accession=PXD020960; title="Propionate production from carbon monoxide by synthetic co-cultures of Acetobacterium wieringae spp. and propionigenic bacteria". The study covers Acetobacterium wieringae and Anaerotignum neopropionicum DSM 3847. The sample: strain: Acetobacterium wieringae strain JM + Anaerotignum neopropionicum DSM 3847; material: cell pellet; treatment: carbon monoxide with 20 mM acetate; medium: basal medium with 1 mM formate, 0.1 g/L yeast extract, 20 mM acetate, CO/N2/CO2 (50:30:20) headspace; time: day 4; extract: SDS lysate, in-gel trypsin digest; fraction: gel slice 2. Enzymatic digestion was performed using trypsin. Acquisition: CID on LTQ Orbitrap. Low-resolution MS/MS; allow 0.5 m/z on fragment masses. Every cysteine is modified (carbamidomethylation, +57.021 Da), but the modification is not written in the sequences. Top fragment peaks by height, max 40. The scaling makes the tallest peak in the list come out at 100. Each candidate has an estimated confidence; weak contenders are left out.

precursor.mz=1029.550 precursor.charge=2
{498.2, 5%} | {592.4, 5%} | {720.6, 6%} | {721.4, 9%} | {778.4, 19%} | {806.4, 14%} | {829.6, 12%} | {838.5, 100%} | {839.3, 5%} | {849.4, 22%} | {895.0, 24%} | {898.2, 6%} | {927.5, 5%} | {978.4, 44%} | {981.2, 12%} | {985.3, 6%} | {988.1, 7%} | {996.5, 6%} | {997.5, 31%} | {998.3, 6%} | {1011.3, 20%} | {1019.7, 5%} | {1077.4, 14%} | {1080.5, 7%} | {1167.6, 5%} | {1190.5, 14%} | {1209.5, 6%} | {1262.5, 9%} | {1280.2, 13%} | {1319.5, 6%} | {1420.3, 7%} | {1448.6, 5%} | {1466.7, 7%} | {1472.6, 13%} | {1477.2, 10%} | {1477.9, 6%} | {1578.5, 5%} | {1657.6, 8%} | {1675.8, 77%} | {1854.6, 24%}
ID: VGIIPTGTELVEAGEAM[Oxidation]AVGK
Est. probability: 99%
Other possibilities: n/a
Backbone bonds with an ion: 10 of 20 | Observed mass: 2057.085 Da | Order taken from the database: V1-I3, T6-E9, G14-E15, A16-V19, G20-K21
Explained peaks: y17++ (838.5), y17 (1675.8), y10 (978.4), y18++ (895.0), b19 (1854.6), y9 (849.4), y8 (778.4), y11 (1077.4), y12 (1190.5), y17-H2O++ (829.6), b10 (981.2), b13-H2O (1262.5), b8-H2O or y7 (721.4), y17-H2O (1657.6), b11 (1080.5), b15 (1466.7), b12 (1209.5), b15-H2O (1448.6), y16 (1578.5), y6 (592.4)